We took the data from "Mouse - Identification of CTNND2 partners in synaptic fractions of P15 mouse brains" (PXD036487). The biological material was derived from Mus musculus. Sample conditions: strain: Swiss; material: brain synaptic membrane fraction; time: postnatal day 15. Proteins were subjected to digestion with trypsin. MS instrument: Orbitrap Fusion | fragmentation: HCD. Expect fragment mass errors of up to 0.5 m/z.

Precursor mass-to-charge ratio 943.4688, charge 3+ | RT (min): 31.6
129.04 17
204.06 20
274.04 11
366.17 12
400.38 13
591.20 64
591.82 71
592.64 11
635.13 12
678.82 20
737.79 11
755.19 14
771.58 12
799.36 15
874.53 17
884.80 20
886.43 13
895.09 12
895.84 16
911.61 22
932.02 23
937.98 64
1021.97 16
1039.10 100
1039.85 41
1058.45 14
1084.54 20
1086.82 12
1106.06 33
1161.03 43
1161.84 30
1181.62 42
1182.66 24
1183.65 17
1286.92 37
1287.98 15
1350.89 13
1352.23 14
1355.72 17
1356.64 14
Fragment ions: 591.82: y11^2, 1181.62: y11, 1286.92: y25^2, 1182.66: y11 iso1, 678.82: y13^2, 1084.54: y10, 1355.72: y13, 129.04: y1-18 or b2^2, 1021.97: y20^2, 799.36: y7, 1356.64: y13 iso1, 1058.45: b10, 1350.89: y26^2, 886.43: y8, 400.38: y3 or y7^2, 635.13: y12^2, 895.09: b26^3 or y26-18^3, 737.79: b14^2
Possible sequences:
#1 KQAEDTISNASSQLSSPPTSPQSSPRK [highly likely, 90%]
Formula: C116H194N36O46
Backbone bonds with an ion: 10 of 26
Measured neutral mass: 2827.385 Da
Residues whose order the peaks leave open: A3-I7, S8-A10, S11-L14, P18-T19, P21-K27